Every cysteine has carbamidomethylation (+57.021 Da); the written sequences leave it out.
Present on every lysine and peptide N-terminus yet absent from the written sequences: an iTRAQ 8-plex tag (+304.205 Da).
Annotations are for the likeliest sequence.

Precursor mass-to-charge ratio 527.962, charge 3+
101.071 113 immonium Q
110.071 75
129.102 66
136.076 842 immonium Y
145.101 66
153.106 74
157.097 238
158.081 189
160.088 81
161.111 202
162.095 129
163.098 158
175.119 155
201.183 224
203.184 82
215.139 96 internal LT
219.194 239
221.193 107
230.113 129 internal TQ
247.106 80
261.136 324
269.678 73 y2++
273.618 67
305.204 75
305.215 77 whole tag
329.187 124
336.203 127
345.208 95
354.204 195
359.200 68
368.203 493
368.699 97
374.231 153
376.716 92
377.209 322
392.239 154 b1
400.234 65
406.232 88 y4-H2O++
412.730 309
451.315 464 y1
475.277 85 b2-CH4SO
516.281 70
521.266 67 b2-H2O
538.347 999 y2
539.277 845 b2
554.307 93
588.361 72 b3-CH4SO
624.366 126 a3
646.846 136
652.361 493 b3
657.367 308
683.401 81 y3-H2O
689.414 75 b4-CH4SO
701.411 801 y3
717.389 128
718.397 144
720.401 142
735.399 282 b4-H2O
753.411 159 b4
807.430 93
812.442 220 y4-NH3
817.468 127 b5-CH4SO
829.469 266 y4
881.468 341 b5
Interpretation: SM[Oxidation]LTQYSK (0.99)
Mods: oxidation on M2
Explained intensity: 55%
Backbone bonds with an ion: 7 of 7
Residues whose order the peaks leave open: none

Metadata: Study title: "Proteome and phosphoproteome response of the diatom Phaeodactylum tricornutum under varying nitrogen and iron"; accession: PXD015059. Sample source (organism): Phaeodactylum tricornutum. Conditions of this sample: material: cells; fraction: fraction 4. Analysis was carried out on LTQ Orbitrap Velos.